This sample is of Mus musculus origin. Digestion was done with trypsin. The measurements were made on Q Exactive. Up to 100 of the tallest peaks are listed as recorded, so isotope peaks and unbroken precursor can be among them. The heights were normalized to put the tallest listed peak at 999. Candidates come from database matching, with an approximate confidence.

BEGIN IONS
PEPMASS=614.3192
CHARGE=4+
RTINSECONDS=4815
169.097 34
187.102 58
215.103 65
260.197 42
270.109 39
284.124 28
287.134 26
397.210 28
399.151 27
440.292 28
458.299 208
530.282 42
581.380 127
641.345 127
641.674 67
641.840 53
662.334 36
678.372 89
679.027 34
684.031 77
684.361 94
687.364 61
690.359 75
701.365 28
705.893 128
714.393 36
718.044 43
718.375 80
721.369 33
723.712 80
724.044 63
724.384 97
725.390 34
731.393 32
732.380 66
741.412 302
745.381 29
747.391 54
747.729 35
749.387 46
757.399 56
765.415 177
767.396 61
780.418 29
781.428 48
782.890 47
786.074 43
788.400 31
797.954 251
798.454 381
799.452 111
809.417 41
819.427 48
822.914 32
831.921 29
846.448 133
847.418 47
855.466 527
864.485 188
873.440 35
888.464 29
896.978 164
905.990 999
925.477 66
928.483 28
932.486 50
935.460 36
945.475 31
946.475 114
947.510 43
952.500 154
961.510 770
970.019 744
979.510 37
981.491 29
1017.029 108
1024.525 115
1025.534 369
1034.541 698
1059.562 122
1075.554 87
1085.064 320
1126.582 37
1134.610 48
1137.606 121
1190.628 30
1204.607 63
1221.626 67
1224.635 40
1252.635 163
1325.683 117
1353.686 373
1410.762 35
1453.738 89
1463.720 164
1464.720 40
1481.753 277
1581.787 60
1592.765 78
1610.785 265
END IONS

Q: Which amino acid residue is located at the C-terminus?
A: That is lysine (K).

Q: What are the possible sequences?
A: VDATEQTDLAKRFDVSGYPTLK, 0.99

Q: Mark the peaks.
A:
y2: 260.197
y4: 458.299
y7: 765.415
y8: 864.485
y9: 979.510
y10: 1126.582
y12^2: 705.893
y13^2: 741.412
y14^2: 797.954
y15^2: 855.466
y16^2: 905.990
y17^2: 970.019
y18^2: 1034.541
y19^2: 1085.064
y19^3: 723.712
y20^3: 747.391
b2: 215.103
y4-H2O: 440.292
y16-H2O^2: 896.978
y18-H2O^2: 1025.534
y19^3 M+1: 724.044
y19^3 M+2: 724.384
y20^3 M+1: 747.729
y14^2 M+1: 798.454

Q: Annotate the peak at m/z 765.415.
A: The ion at m/z 765.415 is y7, corresponding to the last 7 residues (SGYPTLK), charge 1+.

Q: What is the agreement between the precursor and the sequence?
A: The calculated m/z equals 614.3182; accordingly, the error equals +1.6 ppm.

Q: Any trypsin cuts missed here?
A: 2 missed: after K11 and R12.